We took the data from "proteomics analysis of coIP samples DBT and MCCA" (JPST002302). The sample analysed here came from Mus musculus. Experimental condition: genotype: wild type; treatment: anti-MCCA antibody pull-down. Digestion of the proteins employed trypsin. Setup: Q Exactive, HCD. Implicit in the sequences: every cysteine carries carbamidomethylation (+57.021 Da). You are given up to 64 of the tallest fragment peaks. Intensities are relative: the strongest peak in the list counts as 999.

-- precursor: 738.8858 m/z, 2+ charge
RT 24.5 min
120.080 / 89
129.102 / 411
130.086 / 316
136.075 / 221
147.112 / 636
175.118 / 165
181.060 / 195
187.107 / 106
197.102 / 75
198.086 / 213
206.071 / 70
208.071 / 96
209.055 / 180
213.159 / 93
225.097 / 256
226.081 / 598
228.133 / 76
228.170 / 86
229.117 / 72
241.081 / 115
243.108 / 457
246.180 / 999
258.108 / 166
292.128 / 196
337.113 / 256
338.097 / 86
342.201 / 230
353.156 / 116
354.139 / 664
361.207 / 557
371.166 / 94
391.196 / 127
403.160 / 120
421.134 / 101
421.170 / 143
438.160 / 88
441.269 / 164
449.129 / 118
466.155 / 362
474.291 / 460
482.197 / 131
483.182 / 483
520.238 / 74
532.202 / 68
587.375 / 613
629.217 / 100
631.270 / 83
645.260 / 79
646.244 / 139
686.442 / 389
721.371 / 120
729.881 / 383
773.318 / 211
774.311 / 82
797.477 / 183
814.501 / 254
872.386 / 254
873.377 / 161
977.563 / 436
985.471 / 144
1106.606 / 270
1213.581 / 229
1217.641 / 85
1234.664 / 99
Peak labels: {"147.11": "y1+", "246.18": "y2+", "361.21": "y3+", "474.29": "y4+", "587.38": "y5+", "686.44": "y6+", "814.50": "y7+", "977.56": "y8+", "1106.61": "y9+", "1234.66": "y10+", "243.11": "b2+", "371.17": "b3+", "129.10": "y1-H2O+", "130.09": "y1-NH3+", "228.17": "y2-H2O+", "797.48": "y7-NH3+", "1217.64": "y10-NH3+", "225.10": "b2-H2O+", "226.08": "b2-NH3+", "353.16": "b3-H2O+", "354.14": "b3-NH3+", "482.20": "b4-H2O+", "483.18": "b4-NH3+", "645.26": "b5-H2O+", "646.24": "b5-NH3+", "773.32": "b6-H2O+", "872.39": "b7-H2O+", "873.38": "b7-NH3+", "985.47": "b8-H2O+", "1213.58": "b10-H2O+", "729.88": "p-H2O++", "213.16": "VL internal", "228.13": "QV internal", "229.12": "LD internal", "258.11": "QE internal", "292.13": "YQ internal", "342.20": "LLD internal", "391.20": "YQV internal", "403.16": "QEY-H2O internal", "421.17": "QEY internal", "441.27": "VLLD internal", "520.24": "EYQV internal", "136.08": "imm Y"}
Candidates, best first: {"QNQEYQVLLDVK": "near certain, 99%"}
PTMs: none
Elemental formula: C65H105N17O22
Bond coverage: 10 of 11
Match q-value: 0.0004